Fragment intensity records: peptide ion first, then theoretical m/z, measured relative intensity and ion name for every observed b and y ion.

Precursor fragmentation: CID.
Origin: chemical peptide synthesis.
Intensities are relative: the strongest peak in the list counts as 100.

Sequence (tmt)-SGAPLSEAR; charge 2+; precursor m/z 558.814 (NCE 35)
871.472|100 [b7]
246.156|63 [y2]
445.261|49 [b3]
655.398|30 [b5]
542.314|28 [b4]
672.367|22 [y6]
942.509|20 [b8]
742.430|17 [b6]
800.426|17 [y8]
175.119|14 [y1]
743.405|13 [y7]
374.224|9 [b2]
231.619|7 [y4^2+]
317.202|7 [b1]
462.231|7 [y4]
375.199|6 [y3]
288.161|3 [y5^2+]
336.687|3 [y6^2+]
372.206|2 [y7^2+]
575.315|2 [y5]

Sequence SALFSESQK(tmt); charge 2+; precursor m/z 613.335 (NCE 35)
591.366|100 [y3]
376.276|48 [y1]
807.441|35 [y5]
1067.593|28 [y7]
534.300|23 [y7^2+]
477.758|20 [y6^2+]
504.334|19 [y2]
635.304|18 [b6]
419.229|16 [b4]
272.160|11 [b3]
506.261|11 [b5]
850.394|11 [b8]
954.509|11 [y6]
722.336|7 [b7]
720.409|6 [y4]
404.224|3 [y5^2+]

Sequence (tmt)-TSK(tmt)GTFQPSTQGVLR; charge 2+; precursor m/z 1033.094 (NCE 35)
857.484|100 [y8]
1208.704|93 [b7]
867.989|51 [y14^2+]
1290.680|41 [y12]
946.038|40 [b14^2+]
889.496|36 [b13^2+]
775.508|29 [b3]
839.962|28 [b12^2+]
1891.069|28 [b14]
985.543|27 [y9]
1080.645|21 [b6]
1132.611|21 [y10]
933.577|16 [b5]
747.422|15 [b10^2+]
1734.970|15 [y14]
1233.659|13 [y11]
824.473|11 [y13^2+]
832.529|9 [b4]
444.293|8 [y4]
673.399|8 [y6]
1392.789|8 [b9]
1621.895|8 [b11]
1777.985|7 [b13]
811.451|6 [b11^2+]
1493.836|6 [b10]
604.856|5 [b7^2+]
696.898|5 [b9^2+]
572.352|4 [y5]
1647.938|4 [y13]
331.218|3 [b1]
760.431|3 [y7]
1678.917|3 [b12]
418.250|2 [b2]
645.844|2 [y12^2+]
387.271|1 [y3]
429.246|1 [y8^2+]
653.382|1 [b8^2+]
1305.757|1 [b8]

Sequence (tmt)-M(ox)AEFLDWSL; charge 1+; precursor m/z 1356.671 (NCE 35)
952.465|100 [b6]
1225.576|80 [b8]
1138.544|56 [b7]
837.438|15 [b5]
724.354|14 [b4]
577.285|8 [b3]
980.472|2 [y8]
448.243|1 [b2]

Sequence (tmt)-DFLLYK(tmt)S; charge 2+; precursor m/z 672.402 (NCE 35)
619.881|100 [b6^2+]
605.350|54 [b3]
626.371|42 [y3]
739.455|38 [y4]
718.434|35 [b4]
345.197|31 [b1]
492.266|27 [b2]
999.608|26 [y6]
463.308|21 [y2]
852.539|21 [y5]
881.497|16 [b5]

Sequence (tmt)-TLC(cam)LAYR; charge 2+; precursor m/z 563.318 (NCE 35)
788.454|100 [b5]
951.517|44 [b6]
717.417|38 [b4]
795.418|29 [y6]
604.333|27 [b3]
175.119|23 [y1]
331.218|19 [b1]
682.334|15 [y5]
444.302|13 [b2]
522.303|8 [y4]
338.182|5 [y2]
409.219|5 [y3]
261.655|3 [y4^2+]

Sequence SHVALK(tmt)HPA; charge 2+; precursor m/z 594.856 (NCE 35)
501.806|100 [b7^2+]
550.332|86 [b8^2+]
551.340|64 [y8^2+]
865.546|56 [y6]
433.276|31 [y6^2+]
508.288|28 [b5]
482.811|27 [y7^2+]
324.167|21 [y3]
681.424|21 [y4]
794.509|12 [y5]
964.614|11 [y7]
187.108|9 [y2]
1002.605|9 [b7]
225.098|8 [b2]
395.204|8 [b4]
341.216|5 [y4^2+]
397.758|5 [y5^2+]
254.648|3 [b5^2+]

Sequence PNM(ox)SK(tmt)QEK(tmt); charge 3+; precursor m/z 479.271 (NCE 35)
612.855|100 [y6^2+]
539.337|96 [y5^2+]
376.276|59 [y1]
402.218|56 [b5^2+]
633.377|52 [y3]
669.876|48 [y7^2+]
505.318|37 [y2]
495.821|30 [y4^2+]
530.768|30 [b7^2+]
466.247|26 [b6^2+]
212.103|22 [b2]
446.170|19 [b4]
359.138|15 [b3]

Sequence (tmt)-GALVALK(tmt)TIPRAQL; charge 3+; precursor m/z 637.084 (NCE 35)
584.352|100 [y5]
663.450|68 [b9^2+]
606.908|50 [b8^2+]
556.384|41 [b7^2+]
471.313|32 [b3]
570.381|32 [b4]
641.418|32 [b5]
798.483|32 [y7]
670.435|18 [y10^2+]
719.969|18 [y11^2+]
812.030|18 [y13^2+]
358.229|14 [b2]
578.374|14 [y8^2+]
697.436|14 [y6]
754.502|14 [b6]
711.976|9 [b10^2+]
776.511|9 [y12^2+]
287.192|5 [b1]
825.545|5 [b12^2+]
1155.741|5 [y8]

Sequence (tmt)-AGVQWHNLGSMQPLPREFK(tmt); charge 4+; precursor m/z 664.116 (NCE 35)
759.919|100 [y11^2+]
873.482|87 [y13^2+]
816.461|58 [y12^2+]
511.772|32 [b7^2+]
585.356|28 [b4]
771.435|28 [b5]
568.314|24 [b8^2+]
628.344|24 [y14^3+]
731.408|18 [y10^2+]
558.342|15 [y7^2+]
454.751|12 [b6^2+]
942.012|11 [y14^2+]
596.825|9 [b9^2+]
622.372|9 [y8^2+]
358.229|8 [b2]
376.276|8 [y1]
652.387|8 [y3]
687.892|8 [y9^2+]
874.959|7 [b14^2+]
457.297|6 [b3]
640.341|6 [b10^2+]
766.079|6 [y17^3+]
769.890|6 [b12^2+]
808.488|6 [y4]
733.056|5 [y16^3+]
523.344|4 [y2]
818.417|4 [b13^2+]
908.494|4 [b6]
453.274|3 [y5^2+]
690.370|3 [y15^3+]
705.861|3 [b11^2+]
785.086|3 [y18^3+]
301.207|2 [b1]
487.941|2 [y10^3+]
711.040|2 [b17^3+]
905.541|2 [y5]
923.485|2 [b15^2+]
1099.081|2 [y16^2+]
1115.677|2 [y7]
458.930|1 [y9^3+]
544.643|1 [y12^3+]
1035.051|1 [y15^2+]

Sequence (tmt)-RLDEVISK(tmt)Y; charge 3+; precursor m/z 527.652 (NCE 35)
307.695|100 [b3^2+]
626.371|46 [y3]
372.216|35 [b4^2+]
478.292|34 [b6^2+]
421.750|28 [b5^2+]
967.566|26 [y6]
739.455|17 [y4]
539.339|12 [y2]
838.524|11 [y5]
842.493|7 [b5]
193.639|6 [b1^2+]
499.355|4 [b2]
614.382|4 [b3]
700.437|4 [b8^2+]
386.271|3 [b1]
182.081|2 [y1]
743.425|2 [b4]
955.577|2 [b6]
250.181|1 [b2^2+]
313.689|1 [y3^2+]
370.231|1 [y4^2+]
484.287|1 [y6^2+]

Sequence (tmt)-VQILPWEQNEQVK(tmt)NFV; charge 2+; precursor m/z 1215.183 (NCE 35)
1746.901|100 [y12]
683.465|88 [b4]
570.381|51 [b3]
1026.088|51 [b13^2+]
1156.644|51 [b15^2+]
457.297|38 [b2]
1083.110|25 [b14^2+]
1095.640|22 [b7]
736.456|20 [y4]
1859.985|17 [y13]
1334.727|14 [y9]
835.524|12 [y5]
963.582|12 [y6]
1463.769|11 [y10]
1092.625|9 [y7]
873.954|7 [y12^2+]
1466.784|7 [b10]
1594.843|7 [b11]
1693.911|7 [b12]
966.597|6 [b6]
1337.741|6 [b9]
1973.069|6 [y14]
930.496|5 [y13^2+]
1649.849|5 [y11]
780.518|4 [b5]
987.038|3 [y14^2+]
1051.068|3 [y15^2+]
1223.699|3 [b8]
825.428|2 [y11^2+]
1206.668|1 [y8]

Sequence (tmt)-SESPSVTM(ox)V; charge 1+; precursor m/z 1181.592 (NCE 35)
816.430|100 [b6]
917.478|67 [b7]
533.277|39 [b3]
1064.513|34 [b8]
717.362|32 [b5]
446.245|23 [b2]
649.323|19 [y6]
736.355|8 [y7]
366.169|2 [y3]
630.330|2 [b4]
865.397|1 [y8]

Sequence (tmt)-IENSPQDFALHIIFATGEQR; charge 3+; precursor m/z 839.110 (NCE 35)
921.479|100 [y8]
741.383|99 [b11^2+]
797.925|82 [b12^2+]
808.395|57 [y7]
1034.563|46 [y9]
1344.700|44 [b10]
921.979|42 [y16^2+]
1013.510|37 [b7]
854.467|32 [b13^2+]
1171.622|28 [y10]
809.423|24 [y14^2+]
928.001|23 [b14^2+]
673.372|21 [b4]
1107.076|21 [b18^2+]
661.326|20 [y6]
751.909|20 [y13^2+]
586.340|18 [b3]
1014.044|18 [b16^2+]
963.520|16 [b15^2+]
1231.616|16 [b9]
590.289|15 [y5]
303.178|9 [y2]
489.242|8 [y4]
472.297|6 [b2]
1160.578|6 [b8]
1284.706|6 [y11]
642.857|5 [y11^2+]
1022.516|5 [y18^2+]
898.483|4 [b6]
1171.105|4 [b19^2+]
343.254|3 [b1]
678.375|3 [y12^2+]
1042.554|3 [b17^2+]
1087.037|3 [y19^2+]
432.220|2 [y3]
1355.743|2 [y12]
770.425|1 [b5]